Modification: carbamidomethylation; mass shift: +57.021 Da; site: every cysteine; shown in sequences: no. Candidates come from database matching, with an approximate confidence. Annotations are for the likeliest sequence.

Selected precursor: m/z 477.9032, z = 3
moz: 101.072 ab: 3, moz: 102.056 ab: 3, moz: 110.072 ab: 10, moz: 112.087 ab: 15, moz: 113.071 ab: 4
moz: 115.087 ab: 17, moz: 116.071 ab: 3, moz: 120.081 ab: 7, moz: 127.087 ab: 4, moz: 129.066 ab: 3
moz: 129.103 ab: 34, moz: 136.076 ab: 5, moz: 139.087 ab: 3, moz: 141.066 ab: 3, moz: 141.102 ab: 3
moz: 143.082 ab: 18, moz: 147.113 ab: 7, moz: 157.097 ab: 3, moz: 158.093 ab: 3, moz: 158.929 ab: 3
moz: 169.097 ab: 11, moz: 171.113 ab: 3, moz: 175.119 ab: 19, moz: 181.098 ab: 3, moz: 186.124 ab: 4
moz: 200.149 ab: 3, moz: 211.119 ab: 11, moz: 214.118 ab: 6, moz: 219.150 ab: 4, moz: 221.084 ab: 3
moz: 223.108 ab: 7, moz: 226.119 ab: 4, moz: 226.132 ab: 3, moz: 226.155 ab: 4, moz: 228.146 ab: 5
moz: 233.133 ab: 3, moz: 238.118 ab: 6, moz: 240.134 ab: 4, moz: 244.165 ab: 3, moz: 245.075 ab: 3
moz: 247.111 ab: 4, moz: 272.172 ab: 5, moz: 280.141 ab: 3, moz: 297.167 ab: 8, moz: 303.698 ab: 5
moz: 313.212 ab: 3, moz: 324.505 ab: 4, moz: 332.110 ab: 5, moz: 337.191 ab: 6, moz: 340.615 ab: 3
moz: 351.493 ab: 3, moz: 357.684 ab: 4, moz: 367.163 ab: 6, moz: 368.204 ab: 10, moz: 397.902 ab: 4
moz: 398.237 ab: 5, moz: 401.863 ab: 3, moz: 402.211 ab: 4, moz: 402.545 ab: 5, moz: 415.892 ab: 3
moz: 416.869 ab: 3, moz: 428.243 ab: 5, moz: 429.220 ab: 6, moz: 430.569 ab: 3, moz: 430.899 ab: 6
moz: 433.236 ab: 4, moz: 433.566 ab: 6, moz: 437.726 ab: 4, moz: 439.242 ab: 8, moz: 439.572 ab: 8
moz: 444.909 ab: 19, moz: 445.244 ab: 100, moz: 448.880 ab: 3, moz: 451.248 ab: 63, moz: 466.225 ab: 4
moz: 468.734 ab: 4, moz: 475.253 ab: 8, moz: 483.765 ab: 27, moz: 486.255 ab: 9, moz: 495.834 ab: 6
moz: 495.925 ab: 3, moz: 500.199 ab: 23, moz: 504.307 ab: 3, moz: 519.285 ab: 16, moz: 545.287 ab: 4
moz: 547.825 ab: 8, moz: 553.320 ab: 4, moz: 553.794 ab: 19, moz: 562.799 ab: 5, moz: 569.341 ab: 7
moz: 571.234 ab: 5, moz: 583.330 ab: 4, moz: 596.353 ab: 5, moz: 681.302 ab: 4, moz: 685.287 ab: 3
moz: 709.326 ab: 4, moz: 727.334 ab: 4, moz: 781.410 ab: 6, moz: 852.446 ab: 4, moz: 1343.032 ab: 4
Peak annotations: none made
Peptide: unidentified
Precursor neutral mass: 1430.688 Da

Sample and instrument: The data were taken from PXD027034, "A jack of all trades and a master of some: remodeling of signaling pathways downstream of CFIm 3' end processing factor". In terms of species, the sample is from Homo sapiens. Tandem mass spectra were obtained on Q Exactive HF.